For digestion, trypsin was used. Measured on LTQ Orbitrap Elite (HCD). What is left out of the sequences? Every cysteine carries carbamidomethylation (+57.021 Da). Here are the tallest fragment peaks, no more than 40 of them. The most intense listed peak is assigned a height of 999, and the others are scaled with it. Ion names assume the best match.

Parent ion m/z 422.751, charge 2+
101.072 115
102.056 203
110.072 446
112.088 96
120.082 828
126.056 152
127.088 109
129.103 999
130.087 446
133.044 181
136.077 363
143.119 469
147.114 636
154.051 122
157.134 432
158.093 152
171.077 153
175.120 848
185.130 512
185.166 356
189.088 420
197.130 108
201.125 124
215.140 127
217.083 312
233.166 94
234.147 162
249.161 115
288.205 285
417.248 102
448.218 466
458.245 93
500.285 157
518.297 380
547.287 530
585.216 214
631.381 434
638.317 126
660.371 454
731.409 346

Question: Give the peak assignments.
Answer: y(1) (175.120), y(5) (547.287), b(2) (185.130), y(4) (448.218), y(6) (660.371), a(2) (157.134), y(7) (731.409), y(1)-NH3 (158.093), imm. R-NH3 (112.088)

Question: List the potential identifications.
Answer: IAIVSADR (0.99)

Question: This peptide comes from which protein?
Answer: Translation initiation factor RLI1 (RLI1, Q5AI20), residues 23 to 30.